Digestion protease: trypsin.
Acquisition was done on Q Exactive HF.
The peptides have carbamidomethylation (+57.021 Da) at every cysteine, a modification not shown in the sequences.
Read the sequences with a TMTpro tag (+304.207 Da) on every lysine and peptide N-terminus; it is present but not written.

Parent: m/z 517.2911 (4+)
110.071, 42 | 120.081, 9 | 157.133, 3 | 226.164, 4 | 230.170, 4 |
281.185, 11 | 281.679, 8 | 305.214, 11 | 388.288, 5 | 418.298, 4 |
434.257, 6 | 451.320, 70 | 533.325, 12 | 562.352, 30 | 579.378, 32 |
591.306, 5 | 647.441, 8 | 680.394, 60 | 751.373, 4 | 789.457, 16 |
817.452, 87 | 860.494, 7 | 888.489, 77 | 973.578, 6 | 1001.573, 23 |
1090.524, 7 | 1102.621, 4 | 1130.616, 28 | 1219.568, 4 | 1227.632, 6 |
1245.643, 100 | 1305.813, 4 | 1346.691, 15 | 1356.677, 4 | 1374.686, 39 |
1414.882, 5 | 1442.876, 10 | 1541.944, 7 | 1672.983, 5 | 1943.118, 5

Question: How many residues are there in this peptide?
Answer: Its length is 12 residues.

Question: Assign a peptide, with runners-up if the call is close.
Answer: EVFHALEDELQK
Confidence: 99%

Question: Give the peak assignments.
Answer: 110.07: imm. H | 120.08: imm. F | 226.16: y1^2 | 281.68: y2-NH3^2 | 305.21: whole tag | 434.26: b1 | 451.32: y1 | 533.33: b2 | 562.35: y2-NH3 | 579.38: y2 | 680.39: b3 | 789.46: a4 | 817.45: b4 | 860.49: a5 | 888.49: b5 | 973.58: a6 | 1001.57: b6 | 1102.62: a7 | 1130.62: b7 | 1227.63: b8-H2O | 1245.64: b8 | 1346.69: a9 | 1356.68: b9-H2O | 1374.69: b9

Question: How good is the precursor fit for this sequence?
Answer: Calculation gives m/z 517.2908, hence an error of +0.6 ppm.

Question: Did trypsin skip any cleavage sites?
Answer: None.

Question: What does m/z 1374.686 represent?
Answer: The peak at m/z 1374.686 is b9: the first 9 residues (EVFHALEDE), charge 1+.